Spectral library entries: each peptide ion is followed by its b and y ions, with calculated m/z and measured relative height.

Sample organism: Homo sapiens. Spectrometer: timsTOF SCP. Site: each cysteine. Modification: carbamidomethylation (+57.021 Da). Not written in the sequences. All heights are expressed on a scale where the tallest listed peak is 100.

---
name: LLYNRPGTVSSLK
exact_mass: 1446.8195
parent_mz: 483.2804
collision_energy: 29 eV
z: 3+
mz_values: [260.197, 347.229, 434.261, 472.780, 507.790, 529.801, 533.329, 611.333, 634.377, 667.875, 788.451]
intensity_values: [27, 36, 27, 29, 27, 57, 18, 100, 13, 36, 10]
annotation: ["y2", "y3", "y4", "y9++", "b9++", "y10++", "y5", "y11++", "y6", "y12++", "y8"]

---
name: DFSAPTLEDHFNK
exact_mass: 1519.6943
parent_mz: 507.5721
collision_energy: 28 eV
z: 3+
mz_values: [261.156, 263.103, 350.135, 395.180, 408.224, 502.246, 545.283, 550.772, 586.291, 629.807, 630.780, 660.310, 789.353, 902.437, 1003.484, 1100.537]
intensity_values: [18, 44, 26, 56, 21, 30, 18, 100, 35, 19, 8, 38, 47, 16, 28, 13]
annotation: ["y2", "b2", "b3", "y6++", "y3", "y8++", "y4", "y9++", "y10++", "y11++", "b11++", "y5", "y6", "y7", "y8", "y9"]

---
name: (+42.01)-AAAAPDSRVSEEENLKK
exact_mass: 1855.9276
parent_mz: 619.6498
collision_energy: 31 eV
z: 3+
mz_values: [256.129, 275.208, 327.166, 388.292, 502.335, 616.336, 631.377, 659.852, 717.365, 760.420, 765.892, 801.410, 836.929, 872.447, 1075.563]
intensity_values: [51, 23, 30, 11, 20, 15, 17, 36, 35, 27, 100, 37, 24, 43, 12]
annotation: ["b3", "y2", "b4", "y3", "y4", "y10++", "y5", "y11++", "y12++", "y6", "y13++", "y14++", "y15++", "y16++", "y9"]

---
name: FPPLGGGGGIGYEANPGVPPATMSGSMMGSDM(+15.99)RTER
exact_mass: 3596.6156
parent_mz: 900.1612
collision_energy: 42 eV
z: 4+
mz_values: [455.265, 626.330, 683.351, 740.373, 853.457, 910.478, 930.889, 979.415, 1057.460, 1105.987]
intensity_values: [51, 75, 46, 45, 34, 26, 64, 75, 56, 100]
annotation: ["b4", "b7", "b8", "b9", "b10", "b11", "y17++", "y18++", "y20++", "y21++"]

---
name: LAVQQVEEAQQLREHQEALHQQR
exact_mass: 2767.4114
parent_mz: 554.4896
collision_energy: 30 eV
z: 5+
mz_values: [341.193, 376.712, 412.255, 431.236, 441.233, 505.262, 540.314, 568.295, 638.313, 639.382, 681.379, 752.416, 768.425, 772.906, 836.935, 881.459, 897.468, 900.964, 944.487, 1001.004, 1009.517]
intensity_values: [53, 71, 100, 46, 37, 34, 47, 52, 37, 58, 47, 38, 31, 41, 37, 20, 17, 4, 37, 35, 37]
annotation: ["y5++", "y6++", "b4", "y3", "y7++", "y8++", "b5", "y4", "y10++", "b6", "y5", "y6", "b7", "y12++", "y13++", "y7", "b8", "y14++", "b16++", "y16++", "y8"]

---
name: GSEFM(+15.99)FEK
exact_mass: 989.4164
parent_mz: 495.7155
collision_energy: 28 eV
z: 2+
mz_values: [276.155, 423.224, 570.259, 717.328, 846.370]
intensity_values: [35, 39, 29, 100, 18]
annotation: ["y2", "y3", "y4", "y5", "y6"]

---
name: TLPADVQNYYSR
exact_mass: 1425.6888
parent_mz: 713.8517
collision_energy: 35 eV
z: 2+
mz_values: [262.151, 702.321, 725.383, 830.379, 929.448, 1044.474, 1115.512, 1212.564]
intensity_values: [78, 28, 76, 100, 62, 50, 99, 34]
annotation: ["y2", "y5", "b7", "y6", "y7", "y8", "y9", "y10"]

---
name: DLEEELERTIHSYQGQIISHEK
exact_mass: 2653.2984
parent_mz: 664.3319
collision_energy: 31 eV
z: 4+
mz_values: [456.251, 487.203, 500.246, 613.330, 616.246, 726.414, 808.384, 872.413, 964.953, 1014.474, 1021.495]
intensity_values: [100, 52, 16, 56, 45, 66, 38, 49, 58, 66, 50]
annotation: ["y8++", "b4", "y4", "y5", "b5", "y6", "b13++", "b14++", "b16++", "b8", "b17++"]

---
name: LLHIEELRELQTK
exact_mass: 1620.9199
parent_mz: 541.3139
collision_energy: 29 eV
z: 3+
mz_values: [248.160, 364.234, 376.219, 444.269, 477.318, 489.303, 508.790, 567.319, 573.312, 606.361, 618.346, 623.861, 629.854, 687.891, 698.383, 735.404, 738.414, 754.925, 774.447, 848.488, 887.531, 1016.573, 1145.616]
intensity_values: [43, 58, 27, 100, 42, 27, 39, 43, 96, 37, 25, 48, 30, 37, 65, 26, 30, 34, 26, 27, 19, 27, 16]
annotation: ["y2", "b3", "y3", "y7++", "b4", "y4", "y8++", "b9++", "y9++", "b5", "y5", "b10++", "y10++", "b11++", "y11++", "b6", "b12++", "y12++", "y6", "b7", "y7", "y8", "y9"]